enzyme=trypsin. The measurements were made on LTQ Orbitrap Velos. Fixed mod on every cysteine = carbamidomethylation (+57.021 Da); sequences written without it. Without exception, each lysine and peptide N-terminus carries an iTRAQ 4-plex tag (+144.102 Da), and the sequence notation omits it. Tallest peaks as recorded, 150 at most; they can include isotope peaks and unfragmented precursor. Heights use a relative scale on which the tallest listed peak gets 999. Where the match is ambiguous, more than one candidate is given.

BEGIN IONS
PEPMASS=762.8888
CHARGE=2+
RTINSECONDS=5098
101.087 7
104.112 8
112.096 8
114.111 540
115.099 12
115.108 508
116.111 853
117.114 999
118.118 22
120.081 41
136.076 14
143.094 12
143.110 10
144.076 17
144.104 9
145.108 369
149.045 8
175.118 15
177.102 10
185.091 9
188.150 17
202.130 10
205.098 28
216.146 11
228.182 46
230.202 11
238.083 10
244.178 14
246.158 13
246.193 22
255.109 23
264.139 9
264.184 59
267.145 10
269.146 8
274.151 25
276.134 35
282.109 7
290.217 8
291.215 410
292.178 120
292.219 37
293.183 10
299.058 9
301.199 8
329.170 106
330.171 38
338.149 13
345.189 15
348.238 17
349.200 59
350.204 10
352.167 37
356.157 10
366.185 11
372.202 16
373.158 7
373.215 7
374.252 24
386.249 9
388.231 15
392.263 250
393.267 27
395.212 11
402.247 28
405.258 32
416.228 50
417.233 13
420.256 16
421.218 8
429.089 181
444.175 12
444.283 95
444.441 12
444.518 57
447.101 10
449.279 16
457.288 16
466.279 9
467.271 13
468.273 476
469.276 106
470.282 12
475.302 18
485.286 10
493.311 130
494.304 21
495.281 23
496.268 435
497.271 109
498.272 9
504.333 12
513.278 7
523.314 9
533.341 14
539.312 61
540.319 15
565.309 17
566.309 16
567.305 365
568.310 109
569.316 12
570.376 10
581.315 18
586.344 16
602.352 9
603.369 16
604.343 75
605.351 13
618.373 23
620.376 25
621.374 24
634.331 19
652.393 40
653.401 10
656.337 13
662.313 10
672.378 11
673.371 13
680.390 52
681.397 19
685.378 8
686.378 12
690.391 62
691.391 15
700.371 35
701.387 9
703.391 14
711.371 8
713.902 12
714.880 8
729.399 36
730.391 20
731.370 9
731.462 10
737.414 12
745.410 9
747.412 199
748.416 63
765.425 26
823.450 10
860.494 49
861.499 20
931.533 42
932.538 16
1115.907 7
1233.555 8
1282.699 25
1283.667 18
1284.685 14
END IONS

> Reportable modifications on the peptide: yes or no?
Yes, the peptide carries phosphorylation on S7.

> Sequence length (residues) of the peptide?
11 residues.

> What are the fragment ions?
291.215 is y1, 392.263 is y2, 493.311 is y3, 292.178 is b1, 349.200 is b2, 496.268 is b3, 567.305 is b4, 680.390 is b5, 737.414 is b6, 374.252 is y2-H2O, 475.302 is y3-H2O, 604.343 is y4-NH3, 690.391 is y5-H3PO4, 747.412 is y6-H3PO4, 860.494 is y7-H3PO4, 931.533 is y8-H3PO4, 264.184 is a1, 468.273 is a3, 539.312 is a4, 652.393 is a5, 713.902 is precursor-H3PO4 2+, 177.102 is int GF-CO, 205.098 is int GF, 276.134 is int GFA, 120.081 is imm(F), 145.108 is cleaved tag, 114.111 is reporter, 115.108 is reporter, 116.111 is reporter, 117.114 is reporter, 118.118 is reporter 13C, 292.219 is y1 13C, 293.183 is b1 13C, 350.204 is b2 13C, 393.267 is y2 13C, 469.276 is a3 13C, 470.282 is a3 13C2, 497.271 is b3 13C, 498.272 is b3 13C2, 540.319 is a4 13C, 568.310 is b4 13C, 569.316 is b4 13C2, 605.351 is y4-NH3 13C, 653.401 is a5 13C, 681.397 is b5 13C, 691.391 is y5-H3PO4 13C, 748.416 is y6-H3PO4 13C, 861.499 is y7-H3PO4 13C, 932.538 is y8-H3PO4 13C

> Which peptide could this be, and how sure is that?
  FGFAIGS[+79.9663]QTTK - 99%

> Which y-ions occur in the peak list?
y1, y2 and y3.

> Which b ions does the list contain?
b1, b2, b3, b4, b5 and b6.

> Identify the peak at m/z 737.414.
Assignment for m/z 737.414: b6, i.e. the first 6 residues (FGFAIG), charge 1+.

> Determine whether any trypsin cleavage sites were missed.
The peptide contains none.